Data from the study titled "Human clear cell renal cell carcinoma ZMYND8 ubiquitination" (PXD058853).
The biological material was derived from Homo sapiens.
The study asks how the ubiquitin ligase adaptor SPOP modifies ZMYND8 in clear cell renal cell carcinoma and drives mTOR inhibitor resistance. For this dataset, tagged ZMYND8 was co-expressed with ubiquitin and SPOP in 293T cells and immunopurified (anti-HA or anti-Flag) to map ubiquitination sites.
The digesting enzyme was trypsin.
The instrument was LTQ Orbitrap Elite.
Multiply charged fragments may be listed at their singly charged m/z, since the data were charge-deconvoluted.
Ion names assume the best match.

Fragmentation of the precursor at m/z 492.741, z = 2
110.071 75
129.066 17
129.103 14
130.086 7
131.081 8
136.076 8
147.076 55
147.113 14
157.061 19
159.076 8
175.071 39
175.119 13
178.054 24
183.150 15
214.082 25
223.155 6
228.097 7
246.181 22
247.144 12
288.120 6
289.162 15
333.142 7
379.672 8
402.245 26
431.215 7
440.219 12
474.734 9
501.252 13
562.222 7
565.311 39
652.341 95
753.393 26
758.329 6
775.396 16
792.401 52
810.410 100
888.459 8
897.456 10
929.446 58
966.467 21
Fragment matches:
y(1) +R	175.119
y(2) +N	289.162
y(3) +L	402.245
y(4) +Y	565.311
y(5) +S	652.341
y(6) +T	753.393
y(7) +G	810.410
y(8) +S	897.456
b(2) +SS	175.071
b(4) +GT	333.142
y(7)-H2O	792.401
y(8)-H2O++	440.219
b(2)-H2O	157.061
b(3)-H2O	214.082
a(2)	147.076
GT-CO internal	131.081
GT internal	159.076
immonium Y	136.076
Peptide: SSGTSYLNR (99%)
Mods: none; Backbone bonds with an ion: 8 of 8; Protein: Regulator of nonsense transcripts 1 (UPF1, Q92900); Residues: 770-778; Species: Homo sapiens; Residues whose order the peaks leave open: none